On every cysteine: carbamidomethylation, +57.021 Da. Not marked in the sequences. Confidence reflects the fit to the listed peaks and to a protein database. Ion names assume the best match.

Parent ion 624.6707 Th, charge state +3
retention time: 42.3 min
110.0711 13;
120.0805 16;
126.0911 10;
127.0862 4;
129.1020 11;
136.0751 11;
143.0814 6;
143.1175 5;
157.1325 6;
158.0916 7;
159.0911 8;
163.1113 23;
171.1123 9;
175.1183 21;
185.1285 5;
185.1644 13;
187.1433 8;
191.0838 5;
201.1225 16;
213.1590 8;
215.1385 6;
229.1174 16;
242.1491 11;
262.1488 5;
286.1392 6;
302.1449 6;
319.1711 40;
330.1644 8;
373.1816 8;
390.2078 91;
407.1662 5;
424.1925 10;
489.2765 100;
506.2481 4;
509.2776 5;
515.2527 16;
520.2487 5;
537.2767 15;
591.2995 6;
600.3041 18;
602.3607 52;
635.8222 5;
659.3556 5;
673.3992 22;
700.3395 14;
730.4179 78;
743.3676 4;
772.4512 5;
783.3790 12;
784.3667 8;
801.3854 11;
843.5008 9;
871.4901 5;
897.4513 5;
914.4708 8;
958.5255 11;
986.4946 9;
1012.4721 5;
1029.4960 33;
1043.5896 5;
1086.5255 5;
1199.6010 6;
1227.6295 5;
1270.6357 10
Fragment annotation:
y1 +R 175.1183
y2 +S 262.1488
y3 +G 319.1711
y4 +A 390.2078
y5 +V 489.2765
y6 +L 602.3607
y7 +A 673.3992
y8 +G 730.4179
y9 +L 843.5008
y10 +D 958.5255
b3 +DK(+43.01)H 424.1925
b4 +L 537.2767
b5 +Y 700.3395
b6 +T 801.3854
b7 +L 914.4708
b8 +D 1029.4960
b8²⁺ 515.2527
b10 +LG 1199.6010
b10²⁺ 600.3041
b11 +A 1270.6357
b11²⁺ 635.8222
y1-NH3 158.0916
y3-NH3 302.1449
y4-NH3 373.1816
y13-H2O²⁺ 659.3556
b3-NH3 407.1662
b4-NH3 520.2487
b6-H2O 783.3790
b6-NH3 784.3667
b7-NH3 897.4513
b8-NH3 1012.4721
b8-H2O²⁺ 506.2481
b10-H2O²⁺ 591.2995
a4 509.2776
int. LG-CO 143.1175
int. AL-CO 157.1325
int. LG 171.1123
int. AL 185.1285
int. LV-CO 185.1644
int. TL-CO 187.1433
int. LD-CO 201.1225
int. LV 213.1590
int. TL 215.1385
int. LD 229.1174
int. LGA 242.1491
int. DLG 286.1392
int. TLD 330.1644
imm H 110.0711
imm Y 136.0751
Ranked matches:
1. DK(+43.01)HLYTLDLGALVAGSR [good]
PTMs: carbamylation on K2; Molecular formula: C82H134N24O26; Explained intensity: 87%; Bond coverage: 14 of 16; Protein: Clp-family ATP-binding protease (SCO3373, Q9S6T8); Location: 240-256; Species: Streptomyces coelicolor

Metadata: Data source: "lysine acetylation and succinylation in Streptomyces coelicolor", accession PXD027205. The biological material was derived from Streptomyces coelicolor. Sample details: strain: M145; material: mycelium cells; medium: TSB with 50 mM glucose; time: log phase, 2 days. Enzymatic digestion was performed using trypsin. The peptide ions were fragmented by HCD; the mass spectrometer was Q Exactive HF-X.